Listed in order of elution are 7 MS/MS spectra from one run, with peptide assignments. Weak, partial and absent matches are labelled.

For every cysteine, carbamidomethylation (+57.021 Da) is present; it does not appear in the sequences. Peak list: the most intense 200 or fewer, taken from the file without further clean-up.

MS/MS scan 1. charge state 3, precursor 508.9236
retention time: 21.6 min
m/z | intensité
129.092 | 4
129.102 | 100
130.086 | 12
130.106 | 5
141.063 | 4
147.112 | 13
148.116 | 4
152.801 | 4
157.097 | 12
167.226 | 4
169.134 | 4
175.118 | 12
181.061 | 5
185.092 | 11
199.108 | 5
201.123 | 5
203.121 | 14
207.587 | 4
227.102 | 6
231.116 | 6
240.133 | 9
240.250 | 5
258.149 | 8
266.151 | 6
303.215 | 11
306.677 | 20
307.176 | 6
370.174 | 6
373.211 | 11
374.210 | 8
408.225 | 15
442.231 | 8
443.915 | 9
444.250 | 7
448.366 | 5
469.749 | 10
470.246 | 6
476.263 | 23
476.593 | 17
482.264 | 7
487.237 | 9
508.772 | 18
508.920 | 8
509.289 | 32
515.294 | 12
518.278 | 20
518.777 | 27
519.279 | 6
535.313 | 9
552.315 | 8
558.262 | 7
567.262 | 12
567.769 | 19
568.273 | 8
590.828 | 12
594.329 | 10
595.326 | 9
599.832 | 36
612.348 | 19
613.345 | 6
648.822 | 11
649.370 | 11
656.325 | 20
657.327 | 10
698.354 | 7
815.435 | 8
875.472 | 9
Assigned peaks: 147.11 [y1]; 649.37 [y5]; 515.29 [b5]; 258.15 [b5(2+)]; 612.35 [b6]; 306.68 [b6(2+)]; 129.10 [y1-H2O]; 130.09 [y1-NH3]; 408.23 [y7-H3PO4(2+)]; 199.11 [b2-NH3]; 370.17 [b4-NH3]; 476.26 [precursor-H3PO4(3+)]; 130.11 [y1-H2O M+1]; 307.18 [b6(2+) M+1]; 476.59 [precursor-H3PO4(3+) M+1]
Peptide call: KSGNKPPS[Phospho]KTCLK
Confidence: 0.40
Other contenders: something unlisted (confidence 0.60)

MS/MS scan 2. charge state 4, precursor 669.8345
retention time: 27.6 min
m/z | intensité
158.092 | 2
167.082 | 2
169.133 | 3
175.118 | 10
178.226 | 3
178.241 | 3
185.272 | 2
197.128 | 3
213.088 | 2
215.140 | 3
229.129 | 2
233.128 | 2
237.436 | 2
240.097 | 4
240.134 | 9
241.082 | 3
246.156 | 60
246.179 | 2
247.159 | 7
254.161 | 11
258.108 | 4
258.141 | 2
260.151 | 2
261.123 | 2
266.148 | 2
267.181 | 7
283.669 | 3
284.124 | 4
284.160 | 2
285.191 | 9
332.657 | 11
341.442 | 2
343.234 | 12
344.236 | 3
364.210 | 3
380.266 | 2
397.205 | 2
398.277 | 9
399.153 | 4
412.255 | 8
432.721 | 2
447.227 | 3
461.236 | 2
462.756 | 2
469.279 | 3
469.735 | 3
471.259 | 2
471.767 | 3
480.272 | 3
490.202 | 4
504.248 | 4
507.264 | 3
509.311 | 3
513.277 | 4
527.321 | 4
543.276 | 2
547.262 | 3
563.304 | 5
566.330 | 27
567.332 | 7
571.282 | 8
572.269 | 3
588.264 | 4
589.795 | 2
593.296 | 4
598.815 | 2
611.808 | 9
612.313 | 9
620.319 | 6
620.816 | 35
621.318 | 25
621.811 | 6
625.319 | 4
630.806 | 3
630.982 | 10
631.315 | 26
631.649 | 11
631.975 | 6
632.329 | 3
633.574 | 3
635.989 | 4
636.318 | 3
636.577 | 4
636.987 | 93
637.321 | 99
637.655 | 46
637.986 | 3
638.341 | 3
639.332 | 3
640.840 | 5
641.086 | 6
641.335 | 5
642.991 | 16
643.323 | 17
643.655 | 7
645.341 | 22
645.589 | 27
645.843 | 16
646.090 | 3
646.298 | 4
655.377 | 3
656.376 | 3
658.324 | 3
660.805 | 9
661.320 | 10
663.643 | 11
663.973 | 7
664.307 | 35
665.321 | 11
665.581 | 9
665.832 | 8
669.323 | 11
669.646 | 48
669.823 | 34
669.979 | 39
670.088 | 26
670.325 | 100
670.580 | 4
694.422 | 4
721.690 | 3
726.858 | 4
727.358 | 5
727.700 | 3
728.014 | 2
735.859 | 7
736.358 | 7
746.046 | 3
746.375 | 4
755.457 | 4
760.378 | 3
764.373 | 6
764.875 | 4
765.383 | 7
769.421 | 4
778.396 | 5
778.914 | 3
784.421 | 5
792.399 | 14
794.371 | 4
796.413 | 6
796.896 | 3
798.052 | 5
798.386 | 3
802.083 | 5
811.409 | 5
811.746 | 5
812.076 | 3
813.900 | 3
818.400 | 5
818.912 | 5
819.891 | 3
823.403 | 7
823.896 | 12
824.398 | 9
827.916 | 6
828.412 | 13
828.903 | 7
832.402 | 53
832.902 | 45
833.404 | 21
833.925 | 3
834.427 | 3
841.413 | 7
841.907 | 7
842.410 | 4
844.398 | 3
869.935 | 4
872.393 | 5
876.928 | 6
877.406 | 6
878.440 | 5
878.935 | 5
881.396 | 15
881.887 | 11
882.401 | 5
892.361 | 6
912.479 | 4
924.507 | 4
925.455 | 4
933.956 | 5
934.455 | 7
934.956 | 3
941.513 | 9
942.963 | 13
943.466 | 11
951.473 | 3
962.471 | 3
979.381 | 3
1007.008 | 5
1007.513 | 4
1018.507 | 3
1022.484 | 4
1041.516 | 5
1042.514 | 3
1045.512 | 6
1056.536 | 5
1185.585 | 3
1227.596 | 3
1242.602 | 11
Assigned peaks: -
Peptide call: no peptide assigned

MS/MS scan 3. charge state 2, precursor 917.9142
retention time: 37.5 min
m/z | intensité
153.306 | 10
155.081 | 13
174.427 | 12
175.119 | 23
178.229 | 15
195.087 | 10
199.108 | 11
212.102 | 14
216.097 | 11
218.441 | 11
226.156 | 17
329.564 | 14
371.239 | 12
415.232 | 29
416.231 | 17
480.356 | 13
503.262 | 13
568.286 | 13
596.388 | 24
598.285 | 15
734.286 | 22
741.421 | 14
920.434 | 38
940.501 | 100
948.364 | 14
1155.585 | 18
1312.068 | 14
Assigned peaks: -
Peptide call: unidentified

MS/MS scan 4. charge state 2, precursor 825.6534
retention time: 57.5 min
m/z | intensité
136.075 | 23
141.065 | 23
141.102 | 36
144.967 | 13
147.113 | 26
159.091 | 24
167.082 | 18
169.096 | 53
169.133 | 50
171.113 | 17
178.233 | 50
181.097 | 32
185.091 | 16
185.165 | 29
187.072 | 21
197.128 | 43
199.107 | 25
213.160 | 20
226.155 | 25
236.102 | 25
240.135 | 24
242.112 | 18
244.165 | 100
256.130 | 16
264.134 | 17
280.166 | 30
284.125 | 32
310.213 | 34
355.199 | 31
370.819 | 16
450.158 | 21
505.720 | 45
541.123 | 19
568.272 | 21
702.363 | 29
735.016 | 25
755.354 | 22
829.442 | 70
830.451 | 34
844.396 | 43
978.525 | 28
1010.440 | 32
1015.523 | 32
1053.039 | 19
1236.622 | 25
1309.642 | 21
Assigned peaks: -
Peptide call: unassigned

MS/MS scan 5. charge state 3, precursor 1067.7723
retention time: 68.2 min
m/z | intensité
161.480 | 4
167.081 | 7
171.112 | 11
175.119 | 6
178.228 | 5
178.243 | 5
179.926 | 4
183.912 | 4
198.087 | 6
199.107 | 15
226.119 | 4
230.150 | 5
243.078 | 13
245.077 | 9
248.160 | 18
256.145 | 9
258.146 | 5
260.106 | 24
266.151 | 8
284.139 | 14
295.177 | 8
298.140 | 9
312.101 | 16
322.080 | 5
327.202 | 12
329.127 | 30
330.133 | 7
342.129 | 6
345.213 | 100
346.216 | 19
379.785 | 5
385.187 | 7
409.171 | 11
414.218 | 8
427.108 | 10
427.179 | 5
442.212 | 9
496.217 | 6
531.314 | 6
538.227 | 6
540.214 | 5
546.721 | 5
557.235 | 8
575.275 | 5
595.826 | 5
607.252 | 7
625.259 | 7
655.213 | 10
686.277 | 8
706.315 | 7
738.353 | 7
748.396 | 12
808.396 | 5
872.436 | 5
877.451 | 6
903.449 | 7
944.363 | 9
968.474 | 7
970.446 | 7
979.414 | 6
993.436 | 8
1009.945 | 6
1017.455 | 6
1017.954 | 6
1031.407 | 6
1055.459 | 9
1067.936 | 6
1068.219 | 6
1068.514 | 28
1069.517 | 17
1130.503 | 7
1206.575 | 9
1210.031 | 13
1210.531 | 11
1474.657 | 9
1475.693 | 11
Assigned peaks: 248.16 [y2]; 345.21 [y3]; 531.31 [y5]; 260.11 [b2]; 427.11 [b3]; 655.21 [b5]; 230.15 [y2-H2O]; 327.20 [y3-H2O]; 243.08 [b2-NH3]; 329.13 [b3-H3PO4]; 442.21 [b4-H3PO4]; 557.24 [b5-H3PO4]; 686.28 [b6-H3PO4]; 342.13 [int DEP]; 385.19 [int PWT]; 538.23 [int PYYN]; 625.26 [int PYYNS]; 330.13 [b3-H3PO4 M+1]; 346.22 [y3 M+1]
Peptide call: MQS[Phospho]LDEPWTEEEGDGPDHPYYNSVPTK
Confidence: 0.85
Other contenders: something unlisted (confidence 0.15)

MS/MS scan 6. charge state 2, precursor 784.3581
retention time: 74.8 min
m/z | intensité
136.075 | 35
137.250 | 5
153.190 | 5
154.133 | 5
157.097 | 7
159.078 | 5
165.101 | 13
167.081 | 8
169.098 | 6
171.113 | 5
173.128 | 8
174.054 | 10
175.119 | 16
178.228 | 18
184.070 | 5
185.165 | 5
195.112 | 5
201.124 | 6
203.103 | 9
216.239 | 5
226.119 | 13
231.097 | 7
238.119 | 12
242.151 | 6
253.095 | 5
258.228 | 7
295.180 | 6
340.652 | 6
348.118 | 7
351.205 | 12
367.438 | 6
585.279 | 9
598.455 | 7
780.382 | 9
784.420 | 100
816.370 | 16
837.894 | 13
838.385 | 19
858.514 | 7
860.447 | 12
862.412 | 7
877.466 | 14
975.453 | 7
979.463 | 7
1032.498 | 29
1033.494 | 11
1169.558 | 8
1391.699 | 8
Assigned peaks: -
Peptide call: no reliable match

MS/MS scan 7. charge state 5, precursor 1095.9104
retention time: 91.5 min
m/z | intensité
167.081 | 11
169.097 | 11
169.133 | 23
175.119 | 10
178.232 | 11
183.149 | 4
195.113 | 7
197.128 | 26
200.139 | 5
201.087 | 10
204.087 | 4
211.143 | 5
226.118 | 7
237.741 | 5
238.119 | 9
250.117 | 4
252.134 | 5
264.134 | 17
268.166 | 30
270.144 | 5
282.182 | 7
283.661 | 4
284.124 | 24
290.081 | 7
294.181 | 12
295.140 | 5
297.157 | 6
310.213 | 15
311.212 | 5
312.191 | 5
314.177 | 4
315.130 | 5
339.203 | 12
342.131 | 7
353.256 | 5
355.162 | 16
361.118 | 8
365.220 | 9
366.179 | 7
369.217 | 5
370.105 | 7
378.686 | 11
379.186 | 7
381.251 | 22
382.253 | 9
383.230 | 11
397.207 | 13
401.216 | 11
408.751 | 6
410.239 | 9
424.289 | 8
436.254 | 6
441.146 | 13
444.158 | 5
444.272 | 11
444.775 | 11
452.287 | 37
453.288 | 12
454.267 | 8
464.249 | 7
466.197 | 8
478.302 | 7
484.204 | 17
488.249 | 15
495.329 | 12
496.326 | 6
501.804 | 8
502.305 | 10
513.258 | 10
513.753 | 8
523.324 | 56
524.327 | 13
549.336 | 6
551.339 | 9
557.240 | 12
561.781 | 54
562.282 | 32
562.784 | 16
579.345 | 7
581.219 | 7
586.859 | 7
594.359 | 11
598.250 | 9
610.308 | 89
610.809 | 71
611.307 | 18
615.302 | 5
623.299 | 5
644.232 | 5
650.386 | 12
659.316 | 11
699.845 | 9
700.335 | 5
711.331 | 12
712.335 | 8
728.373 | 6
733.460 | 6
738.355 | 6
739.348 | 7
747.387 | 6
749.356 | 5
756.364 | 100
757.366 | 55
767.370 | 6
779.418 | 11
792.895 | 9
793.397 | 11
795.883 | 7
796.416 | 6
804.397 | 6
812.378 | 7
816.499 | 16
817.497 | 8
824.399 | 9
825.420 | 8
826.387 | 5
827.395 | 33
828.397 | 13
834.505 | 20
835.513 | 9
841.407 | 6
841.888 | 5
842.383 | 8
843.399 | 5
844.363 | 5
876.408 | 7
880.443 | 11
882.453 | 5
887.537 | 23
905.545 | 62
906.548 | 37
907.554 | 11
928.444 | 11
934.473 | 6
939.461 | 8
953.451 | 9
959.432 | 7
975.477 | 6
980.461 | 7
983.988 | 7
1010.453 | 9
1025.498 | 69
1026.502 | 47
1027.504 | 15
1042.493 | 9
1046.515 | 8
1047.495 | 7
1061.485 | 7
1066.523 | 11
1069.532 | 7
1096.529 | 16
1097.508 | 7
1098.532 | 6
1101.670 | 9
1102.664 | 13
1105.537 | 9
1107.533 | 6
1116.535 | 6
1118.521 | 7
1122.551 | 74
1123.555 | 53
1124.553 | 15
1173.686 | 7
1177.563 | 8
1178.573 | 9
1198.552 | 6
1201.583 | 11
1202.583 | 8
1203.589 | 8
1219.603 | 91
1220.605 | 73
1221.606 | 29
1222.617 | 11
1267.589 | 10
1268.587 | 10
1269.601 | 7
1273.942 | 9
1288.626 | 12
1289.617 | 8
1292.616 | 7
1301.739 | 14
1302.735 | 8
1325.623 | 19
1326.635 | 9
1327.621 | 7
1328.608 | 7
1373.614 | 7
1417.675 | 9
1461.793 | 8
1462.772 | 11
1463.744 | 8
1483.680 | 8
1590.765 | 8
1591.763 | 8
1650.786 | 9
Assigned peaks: -
Peptide call: no confident match

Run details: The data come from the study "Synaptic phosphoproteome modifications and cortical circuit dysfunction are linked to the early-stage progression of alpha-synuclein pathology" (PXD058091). Biological source: Mus musculus. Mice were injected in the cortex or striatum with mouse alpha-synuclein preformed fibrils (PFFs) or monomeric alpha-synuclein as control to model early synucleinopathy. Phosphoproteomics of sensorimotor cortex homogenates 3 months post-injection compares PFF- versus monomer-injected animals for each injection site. Protease for the digest: trypsin. Fragment spectra were generated by HCD and measured on Orbitrap Fusion Lumos.